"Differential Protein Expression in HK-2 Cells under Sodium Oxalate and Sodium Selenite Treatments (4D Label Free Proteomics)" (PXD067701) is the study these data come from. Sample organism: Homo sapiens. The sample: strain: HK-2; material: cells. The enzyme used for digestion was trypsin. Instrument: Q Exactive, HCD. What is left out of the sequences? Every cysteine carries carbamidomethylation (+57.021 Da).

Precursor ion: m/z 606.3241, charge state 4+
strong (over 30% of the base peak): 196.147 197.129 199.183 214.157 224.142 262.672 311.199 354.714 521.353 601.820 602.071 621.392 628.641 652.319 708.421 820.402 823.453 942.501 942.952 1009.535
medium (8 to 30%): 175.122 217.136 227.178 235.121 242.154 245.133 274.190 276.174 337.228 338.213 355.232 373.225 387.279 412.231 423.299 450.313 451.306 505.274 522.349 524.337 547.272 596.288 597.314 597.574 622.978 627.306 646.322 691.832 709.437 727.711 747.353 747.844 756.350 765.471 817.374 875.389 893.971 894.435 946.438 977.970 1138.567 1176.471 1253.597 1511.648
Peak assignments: 175.12 is y1, 274.19 is y2, 387.28 is y3, 524.34 is y4, 262.67 is y4(2+), 621.39 is y5, 311.20 is y5(2+), 708.42 is y6, 354.71 is y6(2+), 823.45 is y7, 412.23 is y7(2+), 1009.54 is y8, 505.27 is y8(2+), 1138.57 is y9, 1253.60 is y10, 627.31 is y10(2+), 691.83 is y11(2+), 756.35 is y12(2+), 820.40 is y13(2+), 547.27 is y13(3+), 596.29 is y14(3+), 628.64 is y15(3+), 977.97 is y16(2+), 652.32 is y16(3+), 727.71 is y18(3+), 242.15 is b2, 355.23 is b3, 747.35 is y12-H2O(2+), 747.84 is y12-NH3(2+), 224.14 is b2-H2O, 337.23 is b3-H2O, 338.21 is b3-NH3, 450.31 is b4-H2O, 521.35 is b5-H2O, 765.47 is b7-H2O, 214.16 is a2, 601.82 is precursor-H2O(4+), 602.07 is precursor-NH3(4+), 199.18 is int. LL-CO, 217.14 is int. PF-CO, 227.18 is int. LL, 235.12 is int. PH, 245.13 is int. PF, 276.17 is int. FK, 373.23 is int. PFK
Potential peptides:
#1 QLLIAPFKEEDEWDSPHIVR (prob. 0.99)
Elemental formula: C111H168N28O33
Precursor mass error: +14.2 ppm
Intensity explained: 79%
Cleavages seen: 18 of 19
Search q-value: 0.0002
From protein: Prolyl 4-hydroxylase subunit alpha-2 (P4HA2, O15460)
Neutral mass: 2421.267 Da
Termini: one end was not made by the enzyme
Stretches of unproven order: Q1-L2